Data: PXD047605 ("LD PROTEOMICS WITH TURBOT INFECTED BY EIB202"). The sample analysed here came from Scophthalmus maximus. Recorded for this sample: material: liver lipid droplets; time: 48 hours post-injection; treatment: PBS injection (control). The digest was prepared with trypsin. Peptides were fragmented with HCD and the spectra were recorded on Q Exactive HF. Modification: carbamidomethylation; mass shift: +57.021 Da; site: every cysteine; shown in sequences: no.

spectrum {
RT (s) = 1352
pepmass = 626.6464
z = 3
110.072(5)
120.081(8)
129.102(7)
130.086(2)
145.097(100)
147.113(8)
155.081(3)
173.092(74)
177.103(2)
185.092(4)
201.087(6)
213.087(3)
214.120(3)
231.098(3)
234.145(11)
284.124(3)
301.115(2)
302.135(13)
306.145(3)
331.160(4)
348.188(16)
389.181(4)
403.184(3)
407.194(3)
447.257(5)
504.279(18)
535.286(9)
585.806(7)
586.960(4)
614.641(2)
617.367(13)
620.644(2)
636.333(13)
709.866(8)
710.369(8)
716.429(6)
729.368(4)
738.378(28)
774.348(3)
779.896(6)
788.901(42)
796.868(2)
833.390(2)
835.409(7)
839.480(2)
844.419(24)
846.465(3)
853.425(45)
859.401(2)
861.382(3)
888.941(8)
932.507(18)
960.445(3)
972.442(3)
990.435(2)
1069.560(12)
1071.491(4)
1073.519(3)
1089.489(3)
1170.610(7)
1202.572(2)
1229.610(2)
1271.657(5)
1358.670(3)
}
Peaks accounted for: {"imm H": 110.072, "imm F": 120.081, "y1-H2O+": 129.102, "y1-NH3+": 130.086, "a2+": 145.097, "y1+": 147.113, "b2-H2O+": 155.081, "b2+": 173.092, "AE internal": 201.087, "ET-H2O internal": 213.087, "VN internal": 214.120, "ET internal": 231.098, "y2+": 234.145, "b3-H2O+": 284.124, "b3+": 302.135, "TGF internal": 306.145, "y3-NH3+": 331.160, "y3+": 348.188, "b4+": 403.184, "TGFT internal": 407.194, "y4+": 447.257, "y5+": 504.279, "y10++": 535.286, "y11++": 585.806, "y6+": 617.367, "prec-H2O+++": 620.644, "y12++": 636.333, "y13++": 709.866, "y13++ M+1": 710.369, "y7+": 716.429, "y14-H2O++": 729.368, "y14++": 738.378, "y15-H2O++": 779.896, "y15++": 788.901, "y16-H2O++": 844.419, "y16++": 853.425, "y17++": 888.941, "y9+": 932.507, "y10+": 1069.560, "y11+": 1170.610, "y12+": 1271.657}
Putative peptide: TAETGFTTHSEVLGVNSK
How sure: secure, 99%
Other candidates: n/a
Molecular formula: C80H128N22O30 | Theoretical neutral mass: 1876.9167 Da | Mass error: +0.4 ppm | Share of listed intensity explained: 89% | Precursor neutral mass: 1876.917 Da | Residues whose order the peaks leave open: S10-E11